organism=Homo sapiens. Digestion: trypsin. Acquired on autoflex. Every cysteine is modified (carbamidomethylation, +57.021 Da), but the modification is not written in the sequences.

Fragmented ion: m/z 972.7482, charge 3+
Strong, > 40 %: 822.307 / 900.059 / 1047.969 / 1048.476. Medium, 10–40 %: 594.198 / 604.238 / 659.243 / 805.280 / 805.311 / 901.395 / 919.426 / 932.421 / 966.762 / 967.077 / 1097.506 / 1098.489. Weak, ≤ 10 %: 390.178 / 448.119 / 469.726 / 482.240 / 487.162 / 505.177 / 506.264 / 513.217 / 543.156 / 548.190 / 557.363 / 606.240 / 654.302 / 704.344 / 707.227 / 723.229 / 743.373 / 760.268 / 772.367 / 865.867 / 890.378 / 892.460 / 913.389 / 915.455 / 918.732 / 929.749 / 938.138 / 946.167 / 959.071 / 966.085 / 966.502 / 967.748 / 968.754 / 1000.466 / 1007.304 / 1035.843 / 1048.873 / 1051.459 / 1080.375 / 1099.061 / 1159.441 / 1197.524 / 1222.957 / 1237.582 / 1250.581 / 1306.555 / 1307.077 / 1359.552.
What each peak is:
654.302 → y6
469.726 → y8(2+)
919.426 → y18(2+)
1047.969 → y20(2+)
1097.506 → y21(2+)
900.059 → y25(3+)
594.198 → b4
723.229 → b5
822.307 → b6
1048.476 → y10-H2O
805.280 → b6-NH3
966.762 → precursor-H2O(3+)
967.077 → precursor-NH3(3+)
Peptide call: W[+31.9898]SCQEVPCPGTCSVLGGAHFSTFDGK [low]
Neutral mass: 2915.223 Da